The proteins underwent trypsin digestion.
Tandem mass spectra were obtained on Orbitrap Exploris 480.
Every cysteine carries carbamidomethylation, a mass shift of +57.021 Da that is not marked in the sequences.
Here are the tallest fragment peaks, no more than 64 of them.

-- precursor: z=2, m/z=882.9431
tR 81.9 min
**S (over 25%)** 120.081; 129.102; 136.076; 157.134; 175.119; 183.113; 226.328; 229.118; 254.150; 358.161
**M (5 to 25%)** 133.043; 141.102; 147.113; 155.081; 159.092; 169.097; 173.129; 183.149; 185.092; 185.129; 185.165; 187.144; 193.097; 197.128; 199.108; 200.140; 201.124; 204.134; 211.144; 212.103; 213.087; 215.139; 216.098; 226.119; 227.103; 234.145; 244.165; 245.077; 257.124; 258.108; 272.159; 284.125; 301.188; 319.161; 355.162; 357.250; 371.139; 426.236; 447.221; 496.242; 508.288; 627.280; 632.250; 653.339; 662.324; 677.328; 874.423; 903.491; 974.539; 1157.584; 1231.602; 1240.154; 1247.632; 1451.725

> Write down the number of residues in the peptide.
Its length is 17 residues.

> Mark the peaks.
y1 +K (147.113); y4 +DNA (447.221); y6 +MV (677.328); y8 +LI (903.491); y9 +A (974.539); y12 +SDA (1247.632); y14 +GF (1451.725); b2 +IA (185.129); y1-H2O (129.102); y2-H2O (200.140); y2-NH3 (201.124); a2 (157.134); prec-NH3^2 (874.423); int(AEG) (258.108); Imm-F (120.081)

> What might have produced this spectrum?
1. IAEGFSDAALIMVDNAK (confident)

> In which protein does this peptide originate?
ER membrane protein complex subunit 8 (Emc8, Q5FVL2), residues 112 to 128.

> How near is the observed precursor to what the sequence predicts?
The deviation from the calculated m/z of 882.9455 is -2.7 ppm.

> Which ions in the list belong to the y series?
y1, y4, y6, y8, y9, y12 and y14.